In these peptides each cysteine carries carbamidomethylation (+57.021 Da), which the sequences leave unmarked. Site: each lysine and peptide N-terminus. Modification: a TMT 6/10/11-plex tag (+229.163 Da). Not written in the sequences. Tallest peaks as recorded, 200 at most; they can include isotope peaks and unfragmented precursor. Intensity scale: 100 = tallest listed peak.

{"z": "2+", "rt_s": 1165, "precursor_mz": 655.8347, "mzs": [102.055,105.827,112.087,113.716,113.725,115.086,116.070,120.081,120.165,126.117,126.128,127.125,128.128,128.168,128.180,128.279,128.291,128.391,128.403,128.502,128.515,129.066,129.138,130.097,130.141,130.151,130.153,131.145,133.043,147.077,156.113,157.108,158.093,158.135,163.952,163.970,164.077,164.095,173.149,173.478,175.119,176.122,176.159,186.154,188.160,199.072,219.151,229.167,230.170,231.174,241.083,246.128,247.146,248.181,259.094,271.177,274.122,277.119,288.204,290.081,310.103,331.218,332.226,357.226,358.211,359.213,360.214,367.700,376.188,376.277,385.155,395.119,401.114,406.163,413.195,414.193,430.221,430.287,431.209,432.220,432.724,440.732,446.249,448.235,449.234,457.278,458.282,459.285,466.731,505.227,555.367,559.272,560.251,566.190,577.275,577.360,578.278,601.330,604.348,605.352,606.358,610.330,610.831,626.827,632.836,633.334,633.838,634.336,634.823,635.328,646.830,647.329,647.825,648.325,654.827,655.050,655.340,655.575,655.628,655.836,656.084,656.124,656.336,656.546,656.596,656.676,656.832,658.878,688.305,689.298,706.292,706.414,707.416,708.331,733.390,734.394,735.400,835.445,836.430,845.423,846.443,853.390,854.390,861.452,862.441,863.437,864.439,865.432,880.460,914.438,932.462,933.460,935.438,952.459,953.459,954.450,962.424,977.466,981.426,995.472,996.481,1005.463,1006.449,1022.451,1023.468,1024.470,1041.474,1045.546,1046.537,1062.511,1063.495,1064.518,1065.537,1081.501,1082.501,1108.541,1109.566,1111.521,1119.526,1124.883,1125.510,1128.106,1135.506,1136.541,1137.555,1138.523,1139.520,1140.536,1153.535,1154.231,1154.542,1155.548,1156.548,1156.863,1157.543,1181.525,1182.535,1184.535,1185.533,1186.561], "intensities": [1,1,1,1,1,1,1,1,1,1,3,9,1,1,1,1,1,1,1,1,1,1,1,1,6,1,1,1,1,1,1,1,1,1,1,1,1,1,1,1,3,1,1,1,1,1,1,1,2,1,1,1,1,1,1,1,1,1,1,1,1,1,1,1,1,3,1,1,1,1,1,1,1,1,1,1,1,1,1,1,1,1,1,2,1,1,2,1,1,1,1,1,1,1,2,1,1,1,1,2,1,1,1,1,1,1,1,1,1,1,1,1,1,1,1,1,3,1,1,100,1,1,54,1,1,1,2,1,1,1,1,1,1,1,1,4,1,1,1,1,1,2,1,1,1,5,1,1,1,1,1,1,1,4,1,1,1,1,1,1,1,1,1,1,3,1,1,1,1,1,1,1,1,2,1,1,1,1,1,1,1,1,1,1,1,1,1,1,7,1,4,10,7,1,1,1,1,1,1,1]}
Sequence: EVFEECLR
How sure: 0.99
Chemical formula: C54[13C]4H92N13[15N]O18S
Precursor mass error: +0.7 ppm
Cleavages seen: 7 of 7
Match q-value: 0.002
Fragment annotation: y1 at 175.119, y2 at 288.204, y3 at 448.235, y4 at 577.275, y6 at 853.390, y7 at 952.459, b1 at 359.213, b2 at 458.282, b3 at 605.352, b4 at 734.394, b5 at 863.437, b6 at 1023.468, y1-18 at 157.108, y1-17 at 158.093, y2-17 at 271.177, y3-18 at 430.221, y3-17 at 431.209, y4-18 at 559.272, y4-17 at 560.251, y5-18 at 688.305, y5-17 at 689.298, y7-17 at 935.438, b5-18 at 845.423, b6-18 at 1005.463, a1 at 331.218, a2 at 430.287, a3 at 577.360, a5 at 835.445, a6 at 995.472, precursor-18(2+) at 646.830, precursor(2+) at 655.836, internal VF-28 at 219.151, internal EE-18 at 241.083, internal CL-28 at 246.128, internal VF at 247.146, internal EE at 259.094, internal CL at 274.122, internal FE at 277.119, internal EC at 290.081, internal VFE at 376.188, internal FEE at 406.163, internal VFEE at 505.227, internal FEEC at 566.190, Imm-E at 102.055, Imm-R-17 at 112.087, Imm-F at 120.081, Imm-C(cam) at 133.043, cleaved tag at 230.170, reporter ion at 126.117, reporter ion at 126.128, reporter ion at 127.125, reporter ion at 128.128, reporter ion at 129.138, reporter ion at 130.141, reporter ion at 131.145, y1 13C at 176.122, cleaved tag 13C at 231.174, b1 13C at 360.214, y3 13C at 449.234, b2 13C at 459.285, y4 13C at 578.278, b3 13C at 606.358, precursor-18(2+) 13C at 647.329, precursor-18(2+) 13C2 at 647.825, precursor-18(2+) 13C3 at 648.325, precursor(2+) 13C at 656.336, b4 13C at 735.400, y6 13C at 854.390, b5 13C at 864.439, y7 13C at 953.459, a6 13C at 996.481, b6 13C at 1024.470

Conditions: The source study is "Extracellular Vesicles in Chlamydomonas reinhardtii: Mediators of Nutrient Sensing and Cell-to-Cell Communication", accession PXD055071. The material is from Chlamydomonas reinhardtii. The sample: material: extracellular vesicles from culture medium. Proteolysis: trypsin. MS instrument: Orbitrap Fusion | fragmentation: HCD.